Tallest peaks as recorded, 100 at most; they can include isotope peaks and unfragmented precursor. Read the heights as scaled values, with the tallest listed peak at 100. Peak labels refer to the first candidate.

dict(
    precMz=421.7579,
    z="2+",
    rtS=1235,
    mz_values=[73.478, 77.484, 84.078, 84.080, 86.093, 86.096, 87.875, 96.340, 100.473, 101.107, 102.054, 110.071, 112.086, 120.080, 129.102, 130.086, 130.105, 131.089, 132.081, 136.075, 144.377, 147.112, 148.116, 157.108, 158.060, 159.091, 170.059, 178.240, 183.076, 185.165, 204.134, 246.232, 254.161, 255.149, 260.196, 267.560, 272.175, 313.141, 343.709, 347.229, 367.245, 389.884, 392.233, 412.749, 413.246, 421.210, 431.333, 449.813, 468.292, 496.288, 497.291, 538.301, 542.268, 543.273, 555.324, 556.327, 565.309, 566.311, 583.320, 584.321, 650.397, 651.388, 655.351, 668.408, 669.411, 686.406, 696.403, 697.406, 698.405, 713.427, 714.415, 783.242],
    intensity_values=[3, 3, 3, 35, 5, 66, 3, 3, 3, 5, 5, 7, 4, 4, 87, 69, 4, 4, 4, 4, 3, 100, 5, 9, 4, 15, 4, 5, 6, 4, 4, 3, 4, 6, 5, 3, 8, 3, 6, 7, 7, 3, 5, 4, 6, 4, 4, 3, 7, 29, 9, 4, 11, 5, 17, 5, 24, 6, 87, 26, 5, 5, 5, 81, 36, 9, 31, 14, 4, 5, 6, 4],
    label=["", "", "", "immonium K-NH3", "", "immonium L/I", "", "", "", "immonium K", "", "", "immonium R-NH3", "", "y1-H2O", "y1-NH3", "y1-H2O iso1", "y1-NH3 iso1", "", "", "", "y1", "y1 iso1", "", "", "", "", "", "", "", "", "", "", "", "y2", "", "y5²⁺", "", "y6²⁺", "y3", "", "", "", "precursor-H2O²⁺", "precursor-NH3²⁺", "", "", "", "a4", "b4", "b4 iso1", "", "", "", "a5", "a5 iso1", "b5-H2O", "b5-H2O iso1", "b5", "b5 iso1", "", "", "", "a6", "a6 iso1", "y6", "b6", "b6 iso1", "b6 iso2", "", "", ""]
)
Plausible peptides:
1. RE[Methyl]VPSLK, 85%
Modified residues: methylation on E2; Mass error: -1.1 ppm; Bonds covered: 5 of 6; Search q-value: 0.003; Measured neutral mass: 841.501 Da

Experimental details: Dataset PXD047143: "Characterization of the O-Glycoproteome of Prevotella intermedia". The sample was prepared from Prevotella intermedia ATCC 25611 = DSM 20706. Conditions of this sample: strain: ATCC 25611. Digestion of the proteins employed trypsin. The instrument in this experiment was Orbitrap Fusion Lumos.